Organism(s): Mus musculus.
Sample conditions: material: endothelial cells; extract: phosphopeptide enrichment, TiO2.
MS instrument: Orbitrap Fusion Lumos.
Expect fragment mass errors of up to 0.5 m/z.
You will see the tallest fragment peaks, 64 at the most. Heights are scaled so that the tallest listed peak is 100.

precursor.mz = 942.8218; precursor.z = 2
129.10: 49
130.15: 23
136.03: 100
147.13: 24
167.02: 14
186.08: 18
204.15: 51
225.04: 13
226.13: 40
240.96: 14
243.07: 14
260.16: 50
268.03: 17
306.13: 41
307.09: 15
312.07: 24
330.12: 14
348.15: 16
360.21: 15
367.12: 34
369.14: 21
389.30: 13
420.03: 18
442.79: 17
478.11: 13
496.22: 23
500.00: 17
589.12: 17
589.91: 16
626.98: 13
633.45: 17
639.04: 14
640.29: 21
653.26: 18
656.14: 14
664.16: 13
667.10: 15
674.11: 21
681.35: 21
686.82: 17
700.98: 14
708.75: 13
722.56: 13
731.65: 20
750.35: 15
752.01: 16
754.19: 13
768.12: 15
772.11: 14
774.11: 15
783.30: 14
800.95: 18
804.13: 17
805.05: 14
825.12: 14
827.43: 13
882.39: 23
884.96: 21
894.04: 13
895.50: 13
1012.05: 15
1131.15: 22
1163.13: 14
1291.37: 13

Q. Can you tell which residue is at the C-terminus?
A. Lysine, written K.

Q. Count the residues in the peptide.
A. Its length is 15 residues.

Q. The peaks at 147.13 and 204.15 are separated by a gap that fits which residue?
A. Peak-to-peak difference 57.02; matches glycine (G), residue mass 57.02.

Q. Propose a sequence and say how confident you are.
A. KMS[+79.9663]DDDEDDEEEYGK
ID confidence: almost certain, 99%

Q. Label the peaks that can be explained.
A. 129.10 (y_1-H2O), 136.03 (imm(Y)), 147.13 (y_1), 186.08 (y_2-H2O), 204.15 (y_2), 243.07 (b_2-NH3), 260.16 (b_2), 367.12 (y_3), 496.22 (y_4), 754.19 (b_6-H2O), 772.11 (b_6), 894.04 (precursor-H3PO4^2+), 1291.37 (b_11-H3PO4)

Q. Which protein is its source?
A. Transcription elongation factor SPT6 (Supt6h, Q62383), residues 123 to 137.

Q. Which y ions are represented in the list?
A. y1, y2, y3 and y4.

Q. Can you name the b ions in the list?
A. b2 and b6.